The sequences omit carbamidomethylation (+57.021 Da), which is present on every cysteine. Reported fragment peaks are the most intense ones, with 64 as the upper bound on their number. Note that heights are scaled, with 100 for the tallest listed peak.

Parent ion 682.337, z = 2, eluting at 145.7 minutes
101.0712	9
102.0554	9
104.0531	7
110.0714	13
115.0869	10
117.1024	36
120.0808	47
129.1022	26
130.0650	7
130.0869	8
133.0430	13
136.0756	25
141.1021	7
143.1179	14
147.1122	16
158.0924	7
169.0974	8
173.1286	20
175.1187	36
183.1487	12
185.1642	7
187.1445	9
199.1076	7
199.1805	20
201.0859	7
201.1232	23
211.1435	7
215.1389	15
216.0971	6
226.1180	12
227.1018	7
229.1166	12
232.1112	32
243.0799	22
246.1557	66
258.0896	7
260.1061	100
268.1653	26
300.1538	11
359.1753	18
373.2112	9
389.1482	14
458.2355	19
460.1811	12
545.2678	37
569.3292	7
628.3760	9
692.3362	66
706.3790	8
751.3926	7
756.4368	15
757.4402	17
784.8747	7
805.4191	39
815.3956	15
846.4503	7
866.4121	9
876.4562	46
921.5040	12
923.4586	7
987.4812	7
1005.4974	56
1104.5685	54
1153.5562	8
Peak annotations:
m/z 175.12: y1
m/z 246.16: y2
m/z 458.24: y4
m/z 545.27: y5
m/z 692.34: y6
m/z 805.42: y7
m/z 876.46: y8
m/z 1005.50: y9
m/z 1104.57: y10
m/z 260.11: b2
m/z 359.18: b3
m/z 158.09: y1-NH3
m/z 987.48: y9-H2O
m/z 232.11: a2
m/z 201.09: internal-EA
m/z 201.12: internal-VE-CO
m/z 229.12: internal-VE
m/z 300.15: internal-VEA
m/z 389.15: internal-CVE
m/z 102.06: immonium E
m/z 120.08: immonium F
m/z 133.04: immonium C(cam)
Sequence: VCVEALFSPDAR [99%]
Molecular formula: C59H94N16O19S
Backbone bonds with an ion: 9 of 11

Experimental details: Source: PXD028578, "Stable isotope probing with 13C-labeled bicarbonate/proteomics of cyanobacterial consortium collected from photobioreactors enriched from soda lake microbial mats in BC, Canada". The sample: organism: cyanobacterial consortium (Candidatus Phormidium alkaliphilum with heterotrophic bacteria); material: cell pellet; treatment: 13C-bicarbonate (2% 13C); setting: stirred photobioreactor, 16:8 h light:dark. The proteins underwent trypsin digestion. How were the spectra acquired? On Q Exactive, using HCD.